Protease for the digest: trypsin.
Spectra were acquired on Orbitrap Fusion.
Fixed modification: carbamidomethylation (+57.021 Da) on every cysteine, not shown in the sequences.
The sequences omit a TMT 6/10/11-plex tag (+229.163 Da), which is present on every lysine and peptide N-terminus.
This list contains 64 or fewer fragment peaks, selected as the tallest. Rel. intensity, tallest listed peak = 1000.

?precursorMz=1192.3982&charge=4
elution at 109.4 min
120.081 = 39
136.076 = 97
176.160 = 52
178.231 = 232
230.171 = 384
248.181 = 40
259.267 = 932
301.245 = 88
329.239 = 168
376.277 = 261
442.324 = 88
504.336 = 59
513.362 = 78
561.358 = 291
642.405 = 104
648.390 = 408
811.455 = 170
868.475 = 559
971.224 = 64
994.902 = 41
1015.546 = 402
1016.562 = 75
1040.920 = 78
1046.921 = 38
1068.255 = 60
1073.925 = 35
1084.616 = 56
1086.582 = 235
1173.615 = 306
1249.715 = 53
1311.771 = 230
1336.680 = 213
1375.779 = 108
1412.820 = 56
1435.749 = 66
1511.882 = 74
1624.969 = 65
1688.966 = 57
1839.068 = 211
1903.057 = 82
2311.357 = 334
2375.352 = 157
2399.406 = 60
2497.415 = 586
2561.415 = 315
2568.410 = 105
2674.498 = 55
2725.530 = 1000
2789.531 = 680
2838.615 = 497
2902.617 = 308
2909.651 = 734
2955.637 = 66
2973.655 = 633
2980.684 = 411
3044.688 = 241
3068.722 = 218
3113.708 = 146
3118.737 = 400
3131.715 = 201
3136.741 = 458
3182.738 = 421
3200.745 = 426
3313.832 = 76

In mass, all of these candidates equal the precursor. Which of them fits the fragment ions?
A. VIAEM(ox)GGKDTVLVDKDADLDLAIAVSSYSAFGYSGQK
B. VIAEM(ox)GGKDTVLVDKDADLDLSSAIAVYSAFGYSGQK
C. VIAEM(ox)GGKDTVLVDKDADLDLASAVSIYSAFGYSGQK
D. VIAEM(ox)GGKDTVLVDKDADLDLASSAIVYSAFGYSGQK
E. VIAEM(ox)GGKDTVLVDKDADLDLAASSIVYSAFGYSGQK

VIAEM(ox)GGKDTVLVDKDADLDLAASSIVYSAFGYSGQK, labeled E.

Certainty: 99%
Fragment assignments:
120.081  immonium F
136.076  immonium Y
230.171  intact tag
301.245  a1
329.239  b1
376.277  y1
442.324  b2
504.336  y2
513.362  b3
561.358  y3
642.405  b4
648.390  y4
811.455  y5
868.475  y6
1015.546  y7
1086.582  y8
1173.615  y9
1311.771  b9-CH4SO
1336.680  y10
1375.779  b9
1412.820  b10-CH4SO
1435.749  y11
1511.882  b11-CH4SO
1624.969  b12-CH4SO
1688.966  b12
1839.068  b14-CH4SO
1903.057  b14
2311.357  b16-CH4SO
2375.352  b16
2497.415  b18-CH4SO
2561.415  b18
2674.498  b19
2725.530  b20-CH4SO
2789.531  b20
2838.615  b21-CH4SO
2902.617  b21
2909.651  b22-CH4SO
2955.637  b22-H2O
2973.655  b22
2980.684  b23-CH4SO
3044.688  b23
3113.708  b24-H2O
3131.715  b24
3200.745  b25-H2O
3313.832  b26-H2O